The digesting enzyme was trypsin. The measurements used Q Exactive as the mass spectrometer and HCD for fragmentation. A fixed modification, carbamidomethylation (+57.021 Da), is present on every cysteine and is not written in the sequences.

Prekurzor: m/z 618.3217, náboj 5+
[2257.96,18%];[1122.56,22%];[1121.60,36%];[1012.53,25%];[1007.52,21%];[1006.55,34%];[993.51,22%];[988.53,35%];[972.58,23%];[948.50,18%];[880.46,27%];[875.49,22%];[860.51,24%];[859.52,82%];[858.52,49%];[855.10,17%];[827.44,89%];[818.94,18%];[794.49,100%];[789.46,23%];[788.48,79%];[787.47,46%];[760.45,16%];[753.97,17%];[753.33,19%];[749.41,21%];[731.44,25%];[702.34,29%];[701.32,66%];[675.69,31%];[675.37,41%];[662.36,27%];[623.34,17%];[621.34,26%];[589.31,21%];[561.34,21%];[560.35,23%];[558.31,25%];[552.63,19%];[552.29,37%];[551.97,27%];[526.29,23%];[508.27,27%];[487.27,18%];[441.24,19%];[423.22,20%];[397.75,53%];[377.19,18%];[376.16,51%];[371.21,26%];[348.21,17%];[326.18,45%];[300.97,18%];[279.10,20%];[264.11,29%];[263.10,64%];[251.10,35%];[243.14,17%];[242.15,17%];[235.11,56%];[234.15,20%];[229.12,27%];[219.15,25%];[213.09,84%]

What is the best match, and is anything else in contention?
SLPDLPYDYGALEPHINAQIMQLHHSK
Estimated confidence: near certain
Next best: none found

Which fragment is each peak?
y2 (234.15), GAL internal (242.15), PHI internal (348.21), y3 (371.21), y4 (508.27), b5 (526.29), y14 3+ (551.97), y9-H2O 2+ (552.29), y5 (621.34), b6 (623.34), y18 3+ (675.37), PDLPYD internal (701.32), y6 (749.41), y14-NH3 2+ (818.94), y14 2+ (827.44), y7 (880.46), y16 2+ (948.50), y8 (993.51), y18 2+ (1012.53), y9 (1121.60)

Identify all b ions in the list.
b5 and b6.